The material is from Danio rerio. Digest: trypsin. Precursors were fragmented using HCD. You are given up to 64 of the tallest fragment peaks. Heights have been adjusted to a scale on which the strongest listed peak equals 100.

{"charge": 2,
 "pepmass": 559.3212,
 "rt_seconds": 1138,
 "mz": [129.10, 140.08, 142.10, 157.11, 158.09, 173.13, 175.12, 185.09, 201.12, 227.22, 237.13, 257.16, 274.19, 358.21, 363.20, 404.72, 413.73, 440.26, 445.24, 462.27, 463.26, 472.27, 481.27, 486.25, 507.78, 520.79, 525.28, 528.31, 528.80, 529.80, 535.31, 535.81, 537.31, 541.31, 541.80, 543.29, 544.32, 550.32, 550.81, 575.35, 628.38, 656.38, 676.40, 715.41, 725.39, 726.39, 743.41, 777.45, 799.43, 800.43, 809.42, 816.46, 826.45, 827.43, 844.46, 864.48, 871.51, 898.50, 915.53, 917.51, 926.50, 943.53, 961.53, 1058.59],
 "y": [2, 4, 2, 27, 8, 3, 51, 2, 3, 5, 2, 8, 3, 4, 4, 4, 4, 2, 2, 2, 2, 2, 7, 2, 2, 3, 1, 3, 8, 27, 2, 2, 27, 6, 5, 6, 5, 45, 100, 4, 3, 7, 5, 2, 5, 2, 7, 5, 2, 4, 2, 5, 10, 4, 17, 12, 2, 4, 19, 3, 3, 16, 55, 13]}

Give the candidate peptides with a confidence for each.
RPSTTISTVR
Reliability: almost certain
Close rivals: none

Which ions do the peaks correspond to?
175.12 (y1+ +R) | 274.19 (y2+ +V) | 462.27 (y4+ +ST) | 575.35 (y5+ +I) | 676.40 (y6+ +T) | 777.45 (y7+ +T) | 864.48 (y8+ +S) | 961.53 (y9+ +P) | 481.27 (y9++) | 543.29 (b5+) | 656.38 (b6+ +I) | 743.41 (b7+ +S) | 844.46 (b8+ +T) | 943.53 (b9+ +V) | 472.27 (b9++) | 157.11 (y1-H2O+) | 158.09 (y1-NH3+) | 257.16 (y2-NH3+) | 358.21 (y3-NH3+) | 445.24 (y4-NH3+) | 237.13 (b2-NH3+) | 525.28 (b5-H2O+) | 725.39 (b7-H2O+) | 363.20 (b7-H2O++) | 826.45 (b8-H2O+) | 827.43 (b8-NH3+) | 413.73 (b8-H2O++) | 926.50 (b9-NH3+) | 463.26 (b9-H2O++) | 628.38 (a6+) | 715.41 (a7+) | 816.46 (a8+) | 915.53 (a9+) | 550.32 (p-H2O++) | 550.81 (p-NH3++) | 173.13 (IS-CO internal) | 185.09 (PS internal) | 201.12 (IS internal)

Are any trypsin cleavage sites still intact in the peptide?
The peptide contains none.

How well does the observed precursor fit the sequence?
Calculated m/z 559.3198 implies an error of +2.4 ppm.

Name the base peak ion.
At m/z 550.81: p-NH3++, corresponding to the whole peptide after loss of ammonia.